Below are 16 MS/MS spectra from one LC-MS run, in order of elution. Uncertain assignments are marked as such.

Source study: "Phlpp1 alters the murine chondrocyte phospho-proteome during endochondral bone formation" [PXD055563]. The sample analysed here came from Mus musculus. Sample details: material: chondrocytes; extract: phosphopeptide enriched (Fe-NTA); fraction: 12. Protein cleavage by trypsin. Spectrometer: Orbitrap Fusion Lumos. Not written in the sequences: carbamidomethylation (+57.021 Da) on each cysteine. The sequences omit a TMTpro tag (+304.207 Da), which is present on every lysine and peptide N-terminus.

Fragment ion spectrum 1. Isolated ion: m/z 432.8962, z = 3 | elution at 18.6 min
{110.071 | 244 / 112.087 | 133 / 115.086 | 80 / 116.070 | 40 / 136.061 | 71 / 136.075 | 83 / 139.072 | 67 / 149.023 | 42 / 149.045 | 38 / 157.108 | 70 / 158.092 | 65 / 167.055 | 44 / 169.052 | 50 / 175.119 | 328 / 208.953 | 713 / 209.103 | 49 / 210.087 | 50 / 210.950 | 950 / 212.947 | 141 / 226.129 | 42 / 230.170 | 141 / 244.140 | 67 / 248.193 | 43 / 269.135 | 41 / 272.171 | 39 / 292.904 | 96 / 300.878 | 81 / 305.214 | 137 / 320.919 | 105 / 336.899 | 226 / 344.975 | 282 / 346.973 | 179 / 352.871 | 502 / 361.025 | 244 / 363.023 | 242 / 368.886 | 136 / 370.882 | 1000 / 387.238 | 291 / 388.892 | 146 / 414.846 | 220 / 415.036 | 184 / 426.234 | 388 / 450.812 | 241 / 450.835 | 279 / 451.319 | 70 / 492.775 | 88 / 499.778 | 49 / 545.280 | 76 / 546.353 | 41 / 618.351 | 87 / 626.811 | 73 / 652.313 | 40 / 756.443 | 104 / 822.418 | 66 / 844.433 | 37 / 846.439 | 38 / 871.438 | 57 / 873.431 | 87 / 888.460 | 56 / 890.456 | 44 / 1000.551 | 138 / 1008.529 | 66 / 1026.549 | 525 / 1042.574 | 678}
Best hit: not identified

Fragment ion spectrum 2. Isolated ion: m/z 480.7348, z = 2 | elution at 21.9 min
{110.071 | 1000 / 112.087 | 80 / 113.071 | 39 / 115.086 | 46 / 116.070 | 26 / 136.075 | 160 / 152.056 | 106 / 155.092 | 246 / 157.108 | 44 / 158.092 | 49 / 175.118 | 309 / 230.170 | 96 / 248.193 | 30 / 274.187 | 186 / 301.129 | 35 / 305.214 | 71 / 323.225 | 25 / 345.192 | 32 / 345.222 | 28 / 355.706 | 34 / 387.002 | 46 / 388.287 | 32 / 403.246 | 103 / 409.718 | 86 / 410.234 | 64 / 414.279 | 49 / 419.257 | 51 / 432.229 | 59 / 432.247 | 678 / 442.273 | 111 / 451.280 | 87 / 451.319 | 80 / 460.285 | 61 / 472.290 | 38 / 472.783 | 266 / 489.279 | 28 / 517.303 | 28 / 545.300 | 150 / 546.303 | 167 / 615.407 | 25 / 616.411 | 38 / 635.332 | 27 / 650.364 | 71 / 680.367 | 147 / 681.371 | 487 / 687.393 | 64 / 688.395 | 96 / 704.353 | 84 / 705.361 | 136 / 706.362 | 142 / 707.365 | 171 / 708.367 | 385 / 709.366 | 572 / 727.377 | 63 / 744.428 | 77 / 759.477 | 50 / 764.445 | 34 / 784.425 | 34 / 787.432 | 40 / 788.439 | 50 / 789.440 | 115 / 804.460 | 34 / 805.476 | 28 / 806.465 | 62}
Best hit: not identified

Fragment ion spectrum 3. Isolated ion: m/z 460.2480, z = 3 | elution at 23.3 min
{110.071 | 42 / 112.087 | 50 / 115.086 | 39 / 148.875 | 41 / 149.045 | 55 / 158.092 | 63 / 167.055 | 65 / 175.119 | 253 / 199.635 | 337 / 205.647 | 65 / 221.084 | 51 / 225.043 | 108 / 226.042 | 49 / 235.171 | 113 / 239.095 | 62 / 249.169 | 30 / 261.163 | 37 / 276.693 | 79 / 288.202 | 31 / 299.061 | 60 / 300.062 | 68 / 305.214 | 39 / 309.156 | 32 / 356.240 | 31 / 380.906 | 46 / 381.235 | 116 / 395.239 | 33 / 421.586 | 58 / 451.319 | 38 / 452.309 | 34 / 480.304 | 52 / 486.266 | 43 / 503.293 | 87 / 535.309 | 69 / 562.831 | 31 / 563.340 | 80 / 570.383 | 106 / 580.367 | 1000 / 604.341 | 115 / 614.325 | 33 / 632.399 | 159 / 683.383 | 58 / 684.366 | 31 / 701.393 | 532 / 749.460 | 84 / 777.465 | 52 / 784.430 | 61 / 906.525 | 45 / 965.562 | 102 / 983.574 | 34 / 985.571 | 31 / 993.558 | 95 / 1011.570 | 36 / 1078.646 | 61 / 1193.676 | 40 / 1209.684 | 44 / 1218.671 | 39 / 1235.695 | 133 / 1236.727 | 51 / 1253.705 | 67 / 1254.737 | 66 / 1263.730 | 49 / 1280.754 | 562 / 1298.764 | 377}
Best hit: unknown

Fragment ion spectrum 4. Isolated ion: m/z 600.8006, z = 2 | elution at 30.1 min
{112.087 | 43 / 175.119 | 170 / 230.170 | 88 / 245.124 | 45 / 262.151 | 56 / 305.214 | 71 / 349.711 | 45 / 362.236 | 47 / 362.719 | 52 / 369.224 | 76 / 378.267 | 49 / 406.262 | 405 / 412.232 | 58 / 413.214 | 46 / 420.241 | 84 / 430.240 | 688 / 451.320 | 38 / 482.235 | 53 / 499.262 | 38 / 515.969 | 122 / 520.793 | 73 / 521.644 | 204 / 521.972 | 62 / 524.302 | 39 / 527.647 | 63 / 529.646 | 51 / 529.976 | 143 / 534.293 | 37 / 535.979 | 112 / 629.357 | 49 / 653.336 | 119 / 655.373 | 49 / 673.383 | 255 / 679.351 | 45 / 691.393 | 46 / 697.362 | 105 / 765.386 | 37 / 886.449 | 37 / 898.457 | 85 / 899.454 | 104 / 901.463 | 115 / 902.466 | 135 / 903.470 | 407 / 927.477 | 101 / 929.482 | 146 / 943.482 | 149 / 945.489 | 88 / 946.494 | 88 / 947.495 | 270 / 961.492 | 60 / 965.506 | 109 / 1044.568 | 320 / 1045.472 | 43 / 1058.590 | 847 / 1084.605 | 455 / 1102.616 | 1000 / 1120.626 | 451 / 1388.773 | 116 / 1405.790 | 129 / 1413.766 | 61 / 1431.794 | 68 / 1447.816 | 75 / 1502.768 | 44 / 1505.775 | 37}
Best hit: TPTS[Phospho]PASR
How sure: 0.90
Close rivals: n/a
Ion assignments:
112.09,Imm-R-NH3
175.12,y1
245.12,y2-NH3
262.15,y2
305.21,intact tag
378.27,a1
406.26,b1
412.23,y4-H2O
413.21,y4-NH3
430.24,y4
499.26,y5-H3PO4
673.38,b4-H3PO4
697.36,y7-H3PO4

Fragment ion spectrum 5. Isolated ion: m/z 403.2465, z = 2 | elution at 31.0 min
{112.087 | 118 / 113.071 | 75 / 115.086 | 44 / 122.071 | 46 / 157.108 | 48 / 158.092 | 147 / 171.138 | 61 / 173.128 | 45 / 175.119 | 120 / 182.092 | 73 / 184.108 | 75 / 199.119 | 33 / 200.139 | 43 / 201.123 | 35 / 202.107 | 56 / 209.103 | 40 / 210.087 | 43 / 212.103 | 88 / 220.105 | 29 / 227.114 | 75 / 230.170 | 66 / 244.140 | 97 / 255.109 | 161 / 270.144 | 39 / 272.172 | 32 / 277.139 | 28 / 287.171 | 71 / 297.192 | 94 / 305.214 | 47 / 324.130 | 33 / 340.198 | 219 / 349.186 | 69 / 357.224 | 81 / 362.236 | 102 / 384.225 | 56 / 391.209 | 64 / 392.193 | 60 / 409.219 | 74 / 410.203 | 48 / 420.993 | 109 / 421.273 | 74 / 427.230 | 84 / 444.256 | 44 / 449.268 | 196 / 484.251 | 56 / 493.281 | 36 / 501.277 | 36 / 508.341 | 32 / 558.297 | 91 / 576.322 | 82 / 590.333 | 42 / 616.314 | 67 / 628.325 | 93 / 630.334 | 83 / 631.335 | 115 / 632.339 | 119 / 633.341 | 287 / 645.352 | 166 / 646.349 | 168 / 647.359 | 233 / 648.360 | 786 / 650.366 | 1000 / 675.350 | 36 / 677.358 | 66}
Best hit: unidentified

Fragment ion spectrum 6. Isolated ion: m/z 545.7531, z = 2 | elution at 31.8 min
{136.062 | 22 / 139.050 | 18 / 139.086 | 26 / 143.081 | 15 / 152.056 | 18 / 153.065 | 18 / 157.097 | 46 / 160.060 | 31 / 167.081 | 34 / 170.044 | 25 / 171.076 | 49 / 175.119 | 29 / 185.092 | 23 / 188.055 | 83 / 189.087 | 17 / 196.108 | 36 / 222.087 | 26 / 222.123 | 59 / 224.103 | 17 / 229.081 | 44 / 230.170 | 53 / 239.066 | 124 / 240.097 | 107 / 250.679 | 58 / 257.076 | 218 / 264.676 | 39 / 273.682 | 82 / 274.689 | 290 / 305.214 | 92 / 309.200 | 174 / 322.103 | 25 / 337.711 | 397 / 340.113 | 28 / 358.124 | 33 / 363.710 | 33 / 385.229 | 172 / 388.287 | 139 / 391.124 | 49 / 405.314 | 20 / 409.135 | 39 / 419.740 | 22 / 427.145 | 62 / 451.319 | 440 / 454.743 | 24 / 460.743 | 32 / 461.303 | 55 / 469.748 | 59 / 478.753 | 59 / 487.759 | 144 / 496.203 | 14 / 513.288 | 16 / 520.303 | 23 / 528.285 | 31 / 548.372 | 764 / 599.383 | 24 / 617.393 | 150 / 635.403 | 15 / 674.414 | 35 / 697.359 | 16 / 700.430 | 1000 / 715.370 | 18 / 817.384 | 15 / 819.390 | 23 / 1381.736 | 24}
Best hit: none found

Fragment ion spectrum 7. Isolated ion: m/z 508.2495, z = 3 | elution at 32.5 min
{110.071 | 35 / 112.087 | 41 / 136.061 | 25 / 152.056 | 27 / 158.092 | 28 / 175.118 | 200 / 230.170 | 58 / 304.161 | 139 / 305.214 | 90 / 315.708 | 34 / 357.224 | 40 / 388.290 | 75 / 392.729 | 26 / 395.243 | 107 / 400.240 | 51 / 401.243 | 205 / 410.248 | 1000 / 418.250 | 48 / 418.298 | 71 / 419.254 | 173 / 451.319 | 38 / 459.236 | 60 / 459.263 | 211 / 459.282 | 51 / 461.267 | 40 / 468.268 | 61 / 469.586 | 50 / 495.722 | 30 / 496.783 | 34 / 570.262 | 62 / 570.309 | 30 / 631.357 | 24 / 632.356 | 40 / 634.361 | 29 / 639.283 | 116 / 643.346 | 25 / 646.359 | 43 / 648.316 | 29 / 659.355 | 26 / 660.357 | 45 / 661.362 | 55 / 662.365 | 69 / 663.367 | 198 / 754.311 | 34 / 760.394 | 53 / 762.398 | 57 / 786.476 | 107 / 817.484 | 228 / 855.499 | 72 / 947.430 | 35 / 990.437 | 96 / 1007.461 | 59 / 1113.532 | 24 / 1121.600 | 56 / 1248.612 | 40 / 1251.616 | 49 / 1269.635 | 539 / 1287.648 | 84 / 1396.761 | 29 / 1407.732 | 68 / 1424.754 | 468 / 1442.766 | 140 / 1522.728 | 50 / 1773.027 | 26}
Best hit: IPRDS[Phospho]HEER
How sure: 0.99
Close rivals: n/a
Ion assignments:
110.07,Imm-H
112.09,Imm-R-NH3
158.09,y1-NH3
175.12,y1
304.16,y2
305.21,intact tag
418.30,b1
496.78,b6-H3PO4^2
570.26,y4
639.28,y5-H3PO4
754.31,y6-H3PO4
786.48,b4
855.50,b5-H3PO4
1007.46,y8-H3PO4
1121.60,b7-H3PO4
1522.73,p

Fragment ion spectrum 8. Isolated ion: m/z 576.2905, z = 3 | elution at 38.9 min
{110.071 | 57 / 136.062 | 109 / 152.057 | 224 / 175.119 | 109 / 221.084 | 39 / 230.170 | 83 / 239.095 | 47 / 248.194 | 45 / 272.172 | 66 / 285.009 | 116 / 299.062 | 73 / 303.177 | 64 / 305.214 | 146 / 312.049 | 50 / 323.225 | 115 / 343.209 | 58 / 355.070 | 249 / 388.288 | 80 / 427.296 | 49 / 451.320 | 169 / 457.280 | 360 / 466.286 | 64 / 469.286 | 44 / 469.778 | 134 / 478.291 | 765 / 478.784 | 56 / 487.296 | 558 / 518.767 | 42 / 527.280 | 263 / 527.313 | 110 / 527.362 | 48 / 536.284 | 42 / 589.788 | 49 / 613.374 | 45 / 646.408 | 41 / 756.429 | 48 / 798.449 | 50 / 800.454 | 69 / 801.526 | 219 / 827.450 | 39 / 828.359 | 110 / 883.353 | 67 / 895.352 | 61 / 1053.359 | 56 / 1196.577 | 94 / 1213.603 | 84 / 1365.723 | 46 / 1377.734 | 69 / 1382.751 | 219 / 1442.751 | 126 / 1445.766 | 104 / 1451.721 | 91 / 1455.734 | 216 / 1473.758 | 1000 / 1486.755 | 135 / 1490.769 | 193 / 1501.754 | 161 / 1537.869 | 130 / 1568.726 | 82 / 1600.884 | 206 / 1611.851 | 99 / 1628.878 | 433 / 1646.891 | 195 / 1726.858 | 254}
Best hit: not identified

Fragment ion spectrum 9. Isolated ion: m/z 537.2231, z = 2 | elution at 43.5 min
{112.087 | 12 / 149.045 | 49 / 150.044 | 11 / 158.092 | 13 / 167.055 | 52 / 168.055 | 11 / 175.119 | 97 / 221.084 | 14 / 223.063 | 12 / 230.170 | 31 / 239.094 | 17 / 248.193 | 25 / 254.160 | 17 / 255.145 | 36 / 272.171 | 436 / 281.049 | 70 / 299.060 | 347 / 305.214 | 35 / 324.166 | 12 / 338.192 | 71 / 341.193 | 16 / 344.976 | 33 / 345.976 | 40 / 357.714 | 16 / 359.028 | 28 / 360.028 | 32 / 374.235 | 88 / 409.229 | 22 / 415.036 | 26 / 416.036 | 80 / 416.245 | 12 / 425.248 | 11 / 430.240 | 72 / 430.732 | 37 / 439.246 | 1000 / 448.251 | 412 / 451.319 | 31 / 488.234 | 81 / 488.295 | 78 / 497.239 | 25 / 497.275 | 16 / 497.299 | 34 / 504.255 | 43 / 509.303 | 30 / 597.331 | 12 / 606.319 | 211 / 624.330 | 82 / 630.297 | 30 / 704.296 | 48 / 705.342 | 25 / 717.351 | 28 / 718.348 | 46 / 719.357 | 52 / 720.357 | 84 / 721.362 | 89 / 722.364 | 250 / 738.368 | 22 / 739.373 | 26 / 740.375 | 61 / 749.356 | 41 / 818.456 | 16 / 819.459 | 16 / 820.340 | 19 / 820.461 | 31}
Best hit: no peptide assigned

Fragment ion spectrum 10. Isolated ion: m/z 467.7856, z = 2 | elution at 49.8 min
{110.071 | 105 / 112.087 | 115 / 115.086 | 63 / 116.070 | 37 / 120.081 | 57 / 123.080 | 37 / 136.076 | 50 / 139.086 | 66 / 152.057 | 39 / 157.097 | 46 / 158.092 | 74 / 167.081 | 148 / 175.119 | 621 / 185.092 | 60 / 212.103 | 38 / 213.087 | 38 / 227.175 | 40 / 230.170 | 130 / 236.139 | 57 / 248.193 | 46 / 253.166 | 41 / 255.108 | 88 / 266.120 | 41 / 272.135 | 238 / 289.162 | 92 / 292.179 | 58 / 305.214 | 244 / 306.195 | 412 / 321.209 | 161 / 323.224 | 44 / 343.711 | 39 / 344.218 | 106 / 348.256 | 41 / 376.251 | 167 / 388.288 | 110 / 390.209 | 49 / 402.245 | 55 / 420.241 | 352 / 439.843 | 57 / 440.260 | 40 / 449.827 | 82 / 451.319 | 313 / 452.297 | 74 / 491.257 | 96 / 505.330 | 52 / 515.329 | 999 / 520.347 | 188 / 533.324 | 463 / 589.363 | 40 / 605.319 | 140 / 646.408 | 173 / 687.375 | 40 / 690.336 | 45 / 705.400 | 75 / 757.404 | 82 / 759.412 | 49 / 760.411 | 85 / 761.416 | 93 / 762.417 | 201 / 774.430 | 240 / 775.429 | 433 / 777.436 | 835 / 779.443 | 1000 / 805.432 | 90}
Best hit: unassigned

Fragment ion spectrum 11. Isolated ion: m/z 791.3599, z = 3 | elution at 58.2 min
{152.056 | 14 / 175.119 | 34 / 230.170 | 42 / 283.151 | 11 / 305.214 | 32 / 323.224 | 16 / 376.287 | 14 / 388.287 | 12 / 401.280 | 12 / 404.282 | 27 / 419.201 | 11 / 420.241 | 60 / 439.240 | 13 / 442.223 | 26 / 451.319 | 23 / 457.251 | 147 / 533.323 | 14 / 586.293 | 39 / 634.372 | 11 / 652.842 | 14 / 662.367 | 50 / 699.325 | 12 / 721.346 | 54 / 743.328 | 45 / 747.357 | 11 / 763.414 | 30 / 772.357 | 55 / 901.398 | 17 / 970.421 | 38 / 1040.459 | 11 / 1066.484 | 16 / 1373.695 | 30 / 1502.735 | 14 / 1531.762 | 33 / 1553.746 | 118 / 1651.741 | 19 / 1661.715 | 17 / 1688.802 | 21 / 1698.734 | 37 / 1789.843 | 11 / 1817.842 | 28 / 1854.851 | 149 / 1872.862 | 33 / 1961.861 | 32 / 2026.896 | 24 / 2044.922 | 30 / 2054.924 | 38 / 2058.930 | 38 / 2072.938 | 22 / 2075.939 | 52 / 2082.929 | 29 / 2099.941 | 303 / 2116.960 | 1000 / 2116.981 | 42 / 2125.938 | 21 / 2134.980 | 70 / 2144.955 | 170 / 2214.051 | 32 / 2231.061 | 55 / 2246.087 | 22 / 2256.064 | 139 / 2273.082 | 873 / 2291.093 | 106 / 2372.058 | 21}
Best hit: DSDAEGRRLS[Phospho]GELIS[Phospho]M[Oxidation]R
How sure: 0.25
Close rivals: DS[Phospho]DAEGRRLSGELIS[Phospho]M[Oxidation]R - 0.05
The site of the modification is ambiguous.
Ion assignments (top candidate):
175.12,y1
305.21,intact tag
420.24,b1
652.84,b9^2
901.40,y7
970.42,y8-H3PO4
1373.70,b10-H3PO4
1661.72,y13-H2O
1854.85,y16-H3PO4
2099.94,b16-H3PO4
2372.06,p

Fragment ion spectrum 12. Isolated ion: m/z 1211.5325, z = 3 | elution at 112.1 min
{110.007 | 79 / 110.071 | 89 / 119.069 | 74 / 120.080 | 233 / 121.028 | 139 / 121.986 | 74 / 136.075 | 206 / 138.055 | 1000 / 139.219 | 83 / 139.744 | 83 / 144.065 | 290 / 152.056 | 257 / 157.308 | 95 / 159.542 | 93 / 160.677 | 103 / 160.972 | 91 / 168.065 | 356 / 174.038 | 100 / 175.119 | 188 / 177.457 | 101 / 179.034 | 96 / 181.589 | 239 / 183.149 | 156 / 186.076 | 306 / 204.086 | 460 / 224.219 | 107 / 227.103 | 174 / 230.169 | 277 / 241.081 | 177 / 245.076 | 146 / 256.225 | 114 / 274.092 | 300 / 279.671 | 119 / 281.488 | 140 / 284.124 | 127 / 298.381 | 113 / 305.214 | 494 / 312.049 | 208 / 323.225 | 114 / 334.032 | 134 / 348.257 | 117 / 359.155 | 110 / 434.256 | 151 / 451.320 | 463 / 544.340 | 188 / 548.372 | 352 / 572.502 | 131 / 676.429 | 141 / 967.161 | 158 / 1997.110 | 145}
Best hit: no reliable match

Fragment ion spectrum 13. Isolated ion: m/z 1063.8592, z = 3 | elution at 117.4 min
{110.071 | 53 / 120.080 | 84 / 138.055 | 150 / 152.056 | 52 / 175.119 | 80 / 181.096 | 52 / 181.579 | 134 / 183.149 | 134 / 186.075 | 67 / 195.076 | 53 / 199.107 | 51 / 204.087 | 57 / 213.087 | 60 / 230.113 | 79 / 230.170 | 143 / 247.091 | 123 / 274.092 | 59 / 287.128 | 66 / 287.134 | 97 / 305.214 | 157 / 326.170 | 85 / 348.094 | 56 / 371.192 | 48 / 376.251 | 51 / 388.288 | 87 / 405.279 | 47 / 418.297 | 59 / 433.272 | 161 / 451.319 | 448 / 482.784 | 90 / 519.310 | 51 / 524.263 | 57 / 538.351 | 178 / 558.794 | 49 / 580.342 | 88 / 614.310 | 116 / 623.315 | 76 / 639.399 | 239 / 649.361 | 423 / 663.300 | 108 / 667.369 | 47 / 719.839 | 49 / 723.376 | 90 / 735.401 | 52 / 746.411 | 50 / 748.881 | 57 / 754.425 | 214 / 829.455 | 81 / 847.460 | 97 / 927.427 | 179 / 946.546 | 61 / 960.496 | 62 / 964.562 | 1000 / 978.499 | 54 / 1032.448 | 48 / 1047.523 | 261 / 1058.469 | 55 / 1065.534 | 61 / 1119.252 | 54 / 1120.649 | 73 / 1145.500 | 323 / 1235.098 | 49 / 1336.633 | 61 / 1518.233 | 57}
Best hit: unknown

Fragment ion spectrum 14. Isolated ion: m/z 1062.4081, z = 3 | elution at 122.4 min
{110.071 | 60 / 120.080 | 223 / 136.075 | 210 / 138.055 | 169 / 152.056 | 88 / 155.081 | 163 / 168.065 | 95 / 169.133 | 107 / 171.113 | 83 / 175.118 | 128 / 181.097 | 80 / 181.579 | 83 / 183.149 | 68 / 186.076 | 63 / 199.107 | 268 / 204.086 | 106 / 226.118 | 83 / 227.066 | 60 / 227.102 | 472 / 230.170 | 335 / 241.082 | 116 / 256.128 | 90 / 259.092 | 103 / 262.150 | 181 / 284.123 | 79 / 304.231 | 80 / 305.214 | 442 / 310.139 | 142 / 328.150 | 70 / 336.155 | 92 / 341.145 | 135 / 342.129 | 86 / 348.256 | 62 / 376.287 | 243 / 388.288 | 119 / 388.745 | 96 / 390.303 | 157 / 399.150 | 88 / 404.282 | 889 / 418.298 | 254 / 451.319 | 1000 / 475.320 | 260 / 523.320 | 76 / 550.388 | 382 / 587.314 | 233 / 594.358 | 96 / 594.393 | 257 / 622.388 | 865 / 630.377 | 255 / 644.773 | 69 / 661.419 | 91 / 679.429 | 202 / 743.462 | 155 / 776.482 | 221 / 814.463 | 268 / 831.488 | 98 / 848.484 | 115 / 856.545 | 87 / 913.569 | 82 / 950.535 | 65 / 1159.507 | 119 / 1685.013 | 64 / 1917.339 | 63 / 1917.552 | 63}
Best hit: no confident match

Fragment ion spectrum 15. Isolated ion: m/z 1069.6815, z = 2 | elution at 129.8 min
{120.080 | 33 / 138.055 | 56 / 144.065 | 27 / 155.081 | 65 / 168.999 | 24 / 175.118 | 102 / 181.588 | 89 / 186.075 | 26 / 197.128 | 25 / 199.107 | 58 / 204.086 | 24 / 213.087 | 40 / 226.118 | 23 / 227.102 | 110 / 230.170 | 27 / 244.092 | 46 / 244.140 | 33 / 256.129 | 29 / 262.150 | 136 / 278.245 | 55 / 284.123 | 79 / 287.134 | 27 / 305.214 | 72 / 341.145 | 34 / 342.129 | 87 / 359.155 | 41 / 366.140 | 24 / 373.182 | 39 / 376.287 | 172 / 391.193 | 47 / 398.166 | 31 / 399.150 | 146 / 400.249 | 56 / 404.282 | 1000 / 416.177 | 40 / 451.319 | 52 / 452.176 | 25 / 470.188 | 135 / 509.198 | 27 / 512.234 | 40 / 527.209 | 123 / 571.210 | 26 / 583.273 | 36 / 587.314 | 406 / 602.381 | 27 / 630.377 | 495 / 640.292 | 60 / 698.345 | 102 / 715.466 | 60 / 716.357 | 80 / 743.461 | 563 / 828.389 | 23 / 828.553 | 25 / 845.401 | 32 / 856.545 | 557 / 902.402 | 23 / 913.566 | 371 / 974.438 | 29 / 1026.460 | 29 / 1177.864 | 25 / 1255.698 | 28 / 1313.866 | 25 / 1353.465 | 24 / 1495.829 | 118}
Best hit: no peptide assigned

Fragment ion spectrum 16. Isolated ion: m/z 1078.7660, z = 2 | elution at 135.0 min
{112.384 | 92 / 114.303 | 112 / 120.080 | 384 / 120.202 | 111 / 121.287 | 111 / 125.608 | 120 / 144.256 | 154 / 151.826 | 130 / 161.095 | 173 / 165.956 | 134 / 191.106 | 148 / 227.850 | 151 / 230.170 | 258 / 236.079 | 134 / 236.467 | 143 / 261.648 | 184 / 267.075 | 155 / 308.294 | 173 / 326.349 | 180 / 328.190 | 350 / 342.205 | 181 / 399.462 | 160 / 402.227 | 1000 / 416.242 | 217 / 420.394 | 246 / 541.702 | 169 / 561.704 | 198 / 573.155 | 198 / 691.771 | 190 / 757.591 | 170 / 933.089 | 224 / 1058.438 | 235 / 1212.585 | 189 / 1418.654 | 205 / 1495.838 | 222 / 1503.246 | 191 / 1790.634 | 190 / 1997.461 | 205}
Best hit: unidentified